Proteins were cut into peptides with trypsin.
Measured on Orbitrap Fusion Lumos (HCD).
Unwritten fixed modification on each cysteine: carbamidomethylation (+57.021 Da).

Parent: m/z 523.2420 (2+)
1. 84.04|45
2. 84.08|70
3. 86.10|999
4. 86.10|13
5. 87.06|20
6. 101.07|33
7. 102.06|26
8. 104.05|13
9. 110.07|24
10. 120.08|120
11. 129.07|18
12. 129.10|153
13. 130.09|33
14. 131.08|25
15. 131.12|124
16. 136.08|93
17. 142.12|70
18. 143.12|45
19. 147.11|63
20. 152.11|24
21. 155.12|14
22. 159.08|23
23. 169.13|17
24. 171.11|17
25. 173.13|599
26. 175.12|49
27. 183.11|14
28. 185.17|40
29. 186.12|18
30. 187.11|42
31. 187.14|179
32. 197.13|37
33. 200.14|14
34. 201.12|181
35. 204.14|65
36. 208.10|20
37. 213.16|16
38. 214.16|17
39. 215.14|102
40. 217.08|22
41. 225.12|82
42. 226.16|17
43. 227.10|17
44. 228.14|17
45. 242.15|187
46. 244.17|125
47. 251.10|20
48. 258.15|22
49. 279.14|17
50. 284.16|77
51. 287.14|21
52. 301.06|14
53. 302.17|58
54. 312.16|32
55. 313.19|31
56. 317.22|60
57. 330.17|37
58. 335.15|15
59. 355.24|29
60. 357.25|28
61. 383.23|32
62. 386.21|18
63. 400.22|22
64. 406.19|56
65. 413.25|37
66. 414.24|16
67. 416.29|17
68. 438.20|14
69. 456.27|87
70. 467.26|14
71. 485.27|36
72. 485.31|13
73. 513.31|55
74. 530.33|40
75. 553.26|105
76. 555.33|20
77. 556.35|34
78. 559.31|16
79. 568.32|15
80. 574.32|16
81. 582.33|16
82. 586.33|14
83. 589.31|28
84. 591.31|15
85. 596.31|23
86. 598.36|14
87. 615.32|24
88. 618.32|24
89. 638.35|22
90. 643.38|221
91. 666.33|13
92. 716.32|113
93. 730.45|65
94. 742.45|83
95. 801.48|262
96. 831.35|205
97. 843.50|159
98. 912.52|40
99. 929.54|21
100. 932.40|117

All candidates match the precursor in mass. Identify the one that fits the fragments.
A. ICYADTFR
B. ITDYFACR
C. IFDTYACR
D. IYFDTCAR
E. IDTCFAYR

ITDYFACR, listed as B.

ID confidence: 99%
Marked peaks: y1 = 175.12, y2 = 335.15, y3 = 406.19, y4 = 553.26, y5 = 716.32, y6 = 831.35, y7 = 932.40, b2 = 215.14, b3 = 330.17, b2-H2O = 197.13, b3-H2O = 312.16, a2 = 187.14, a3 = 302.17, imm(L/I) = 86.10, imm(F) = 120.08, imm(Y) = 136.08
Likely co-fragmented peptide: IQASINVIGK/2 at m/z 521.82, with y1 = 147.11, y2 = 204.14, b2 = 242.15, b3 = 313.19, y3 = 317.22, b4 = 400.22, y4 = 416.29, b5 = 513.31, y5 = 530.33, y7 = 730.45, y8 = 801.48, y9 = 929.54